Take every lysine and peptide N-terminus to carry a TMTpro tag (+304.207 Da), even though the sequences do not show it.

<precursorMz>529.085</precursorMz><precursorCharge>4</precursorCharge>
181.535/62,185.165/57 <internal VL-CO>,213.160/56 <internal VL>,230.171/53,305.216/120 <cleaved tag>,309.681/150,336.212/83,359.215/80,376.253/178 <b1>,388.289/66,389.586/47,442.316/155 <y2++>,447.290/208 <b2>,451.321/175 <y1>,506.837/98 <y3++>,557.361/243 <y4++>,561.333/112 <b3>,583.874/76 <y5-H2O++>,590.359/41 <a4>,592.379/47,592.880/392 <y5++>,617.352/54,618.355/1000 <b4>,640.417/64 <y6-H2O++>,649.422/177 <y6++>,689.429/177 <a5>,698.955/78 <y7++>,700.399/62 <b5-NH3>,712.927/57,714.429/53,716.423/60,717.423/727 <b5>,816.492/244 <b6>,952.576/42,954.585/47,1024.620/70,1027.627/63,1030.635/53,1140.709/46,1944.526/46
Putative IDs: {"AANGVVLATEKK": "very high"}
Modified residues: only the fixed ones
Monoisotopic mass: 2112.3088 Da
Share of listed intensity explained: 79%
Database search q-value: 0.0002
Protein match: Proteasome subunit alpha type-2 (Psma2, P49722)
Location: 40-51
Observed mass: 2112.311 Da

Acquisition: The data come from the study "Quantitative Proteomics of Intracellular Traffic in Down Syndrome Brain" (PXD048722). Organism: Mus musculus. Sample conditions: strain: Ts65Dn x B6C3F1 offspring; material: cerebral cortex synaptic fraction; extract: Triton-insoluble synaptic fraction. The digesting enzyme was trypsin. The instrument in this experiment was Orbitrap Fusion.